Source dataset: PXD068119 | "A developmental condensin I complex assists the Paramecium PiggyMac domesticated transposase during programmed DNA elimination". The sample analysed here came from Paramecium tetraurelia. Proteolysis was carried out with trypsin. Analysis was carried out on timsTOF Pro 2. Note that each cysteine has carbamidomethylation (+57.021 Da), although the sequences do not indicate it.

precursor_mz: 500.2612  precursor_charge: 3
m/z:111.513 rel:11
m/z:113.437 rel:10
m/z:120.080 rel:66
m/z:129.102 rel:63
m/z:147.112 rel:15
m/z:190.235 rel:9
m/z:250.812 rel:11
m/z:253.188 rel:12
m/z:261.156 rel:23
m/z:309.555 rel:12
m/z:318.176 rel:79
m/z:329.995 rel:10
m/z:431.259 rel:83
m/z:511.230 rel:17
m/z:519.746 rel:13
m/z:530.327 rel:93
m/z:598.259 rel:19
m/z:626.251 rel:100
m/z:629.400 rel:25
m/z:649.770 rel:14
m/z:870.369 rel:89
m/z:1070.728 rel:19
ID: DPEHFPFVVLGNK, near certain
Mods: none; Molecular formula: C71H103N17O19; Monoisotopic mass: 1497.7616 Da; Precursor mass error: +0.1 ppm; Share of listed intensity explained: 85%; Cleavages seen: 7 of 12; Residues whose order the peaks leave open: D1-F5, P6-F7
Peak annotations:
  626.251 b5
  530.327 y5
  870.369 b7
  431.259 y4
  318.176 y3
  120.080 immonium F
  129.102 y1-18
  629.400 y6
  261.156 y2
  598.259 a5
  511.230 internal-PEHF
  147.112 y1